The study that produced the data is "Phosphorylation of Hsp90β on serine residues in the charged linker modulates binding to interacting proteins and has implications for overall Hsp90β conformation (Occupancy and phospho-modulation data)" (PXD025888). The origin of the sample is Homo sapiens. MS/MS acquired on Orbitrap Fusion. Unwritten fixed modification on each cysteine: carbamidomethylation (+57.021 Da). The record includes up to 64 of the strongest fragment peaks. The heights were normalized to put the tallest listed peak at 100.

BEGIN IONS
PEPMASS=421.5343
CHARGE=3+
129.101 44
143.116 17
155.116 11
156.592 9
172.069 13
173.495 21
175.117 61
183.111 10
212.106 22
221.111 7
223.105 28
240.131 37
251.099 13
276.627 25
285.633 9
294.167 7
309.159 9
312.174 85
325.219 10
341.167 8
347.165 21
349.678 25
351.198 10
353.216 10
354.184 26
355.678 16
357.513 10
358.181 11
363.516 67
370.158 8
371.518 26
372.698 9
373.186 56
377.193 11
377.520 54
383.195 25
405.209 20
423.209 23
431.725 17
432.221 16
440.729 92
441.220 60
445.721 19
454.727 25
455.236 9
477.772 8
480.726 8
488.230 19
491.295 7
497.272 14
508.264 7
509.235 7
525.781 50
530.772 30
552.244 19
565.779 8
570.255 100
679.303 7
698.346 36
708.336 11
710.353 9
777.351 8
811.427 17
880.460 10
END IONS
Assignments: 175.117 -> y1 | 312.174 -> y2 | 156.592 -> y2²⁺ | 441.220 -> y3 | 221.111 -> y3²⁺ | 570.255 -> y4 | 285.633 -> y4²⁺ | 698.346 -> y5 | 349.678 -> y5²⁺ | 811.427 -> y6 | 172.069 -> b2 | 347.165 -> b6²⁺ | 294.167 -> y2-H2O | 423.209 -> y3-H2O | 212.106 -> y3-H2O²⁺ | 552.244 -> y4-H2O | 276.627 -> y4-H2O²⁺ | 341.167 -> y5-NH3²⁺ | 880.460 -> y7-H3PO4 | 440.729 -> y7-H3PO4²⁺ | 497.272 -> y8-H3PO4²⁺ | 525.781 -> y9-H3PO4²⁺
Best match: NGLS[Phospho]LKEEHR
Certainty: 99%
Modified residues: phosphorylation on S4 | Elemental formula: C49H84N17O20P | Error: -0.4 ppm | Cleavages seen: 7 of 9 | Protein's organism: Homo sapiens | Observed mass: 1261.581 Da